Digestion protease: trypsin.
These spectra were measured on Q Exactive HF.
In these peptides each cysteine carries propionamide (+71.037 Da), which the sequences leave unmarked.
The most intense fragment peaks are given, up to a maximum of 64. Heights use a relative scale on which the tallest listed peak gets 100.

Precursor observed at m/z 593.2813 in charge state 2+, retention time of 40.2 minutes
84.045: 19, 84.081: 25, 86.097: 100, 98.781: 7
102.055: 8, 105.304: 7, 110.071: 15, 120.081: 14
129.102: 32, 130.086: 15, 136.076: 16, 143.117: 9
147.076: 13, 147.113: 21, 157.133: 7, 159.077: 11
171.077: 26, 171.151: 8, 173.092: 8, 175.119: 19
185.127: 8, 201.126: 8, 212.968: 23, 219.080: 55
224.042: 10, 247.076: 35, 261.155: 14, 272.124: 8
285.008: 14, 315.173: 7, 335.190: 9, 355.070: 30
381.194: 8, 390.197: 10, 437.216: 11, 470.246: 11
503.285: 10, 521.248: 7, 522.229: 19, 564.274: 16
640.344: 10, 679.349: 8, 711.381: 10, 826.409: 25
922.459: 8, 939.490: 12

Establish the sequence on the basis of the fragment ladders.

The precursor ion (m/z 593.2813, charge 2+) has a neutral mass of 1184.548 Da.

y series, C-terminal residue first, counted from water plus a proton (19.018):
y1 147.113: +128.095 = K
y2 261.155: +114.042 = N
y3 390.197: +129.042 = E
y4 503.285: +113.088 = L/I
y5 640.344: +137.059 = H
y6 711.381: +71.037 = A
y7 826.409: +115.028 = D
y8 939.490: +113.081 = L/I
Subtracting the last y ion from MH+: 246.07 = possibly D + M

Result: {246.07}LDAHLENK, incomplete where a mass is shown. Read L as L or I.

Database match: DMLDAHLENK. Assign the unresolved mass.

246.07: DM, 246.067 by calculation
Calculated mass 1184.550 Da; observed 1184.548 Da.

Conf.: 0.99
Fragment assignments: 147.113 = y(1) +K, 261.155 = y(2) +N, 390.197 = y(3) +E, 503.285 = y(4) +L, 640.344 = y(5) +H, 711.381 = y(6) +A, 826.409 = y(7) +D, 939.490 = y(8) +L, 470.246 = y(8)++, 247.076 = b(2) +DM, 129.102 = y(1)-H2O, 130.086 = y(1)-NH3, 922.459 = y(8)-NH3, 219.080 = a(2), 437.216 = internal LDAH, 84.045 = Imm-E-H2O, 84.081 = Imm-K-NH3, 86.097 = Imm-L/I, 102.055 = Imm-E, 110.071 = Imm-H